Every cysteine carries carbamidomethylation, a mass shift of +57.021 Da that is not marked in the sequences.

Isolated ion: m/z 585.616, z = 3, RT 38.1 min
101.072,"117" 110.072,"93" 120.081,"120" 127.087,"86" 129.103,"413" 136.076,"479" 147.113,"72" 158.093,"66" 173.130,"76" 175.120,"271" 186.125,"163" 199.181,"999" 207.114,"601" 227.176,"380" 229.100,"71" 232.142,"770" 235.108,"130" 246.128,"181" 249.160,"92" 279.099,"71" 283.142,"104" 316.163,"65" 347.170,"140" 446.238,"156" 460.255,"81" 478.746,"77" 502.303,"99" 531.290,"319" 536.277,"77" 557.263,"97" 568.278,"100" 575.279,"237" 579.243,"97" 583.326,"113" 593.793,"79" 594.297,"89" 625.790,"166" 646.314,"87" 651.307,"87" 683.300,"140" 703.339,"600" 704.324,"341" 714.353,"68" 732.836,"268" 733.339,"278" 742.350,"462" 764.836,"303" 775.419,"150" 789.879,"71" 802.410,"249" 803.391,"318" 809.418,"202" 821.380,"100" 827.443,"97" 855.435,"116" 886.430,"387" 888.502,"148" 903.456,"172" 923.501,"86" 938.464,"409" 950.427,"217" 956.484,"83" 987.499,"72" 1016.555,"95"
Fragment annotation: 175.120 is y1, 232.142 is y2, 347.170 is y3, 446.238 is y4, 575.279 is y5, 704.324 is y6, 803.391 is y7, 950.427 is y8, 568.278 is y10 2+, 625.790 is y11 2+, 683.300 is y12 2+, 764.836 is y13 2+, 821.380 is y14 2+, 227.176 is b2, 158.093 is y1-NH3, 886.430 is y8-CH4SO, 536.277 is y10-CH4SO 2+, 593.793 is y11-CH4SO 2+, 651.307 is y12-CH4SO 2+, 732.836 is y13-CH4SO 2+, 199.181 is a2, 186.125 is int. GK, 279.099 is int. YD, 136.076 is imm Y, 594.297 is y11-CH4SO 2+ isotope, 733.339 is y13-CH4SO 2+ isotope
Candidate: ILYDDGKM[+15.9949]VEEVDGR 99%
Formula: C74H119N19O28S
Share of listed intensity explained: 52%
Backbone bonds with an ion: 13 of 14
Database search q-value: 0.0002
Observed mass: 1753.826 Da
Residues whose order the peaks leave open: G6-K7

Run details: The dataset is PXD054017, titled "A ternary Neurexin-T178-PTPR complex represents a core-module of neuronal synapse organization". Species listed for the study: Mus musculus and Rattus norvegicus. Protease for the digest: trypsin. Tandem mass spectra were obtained by HCD.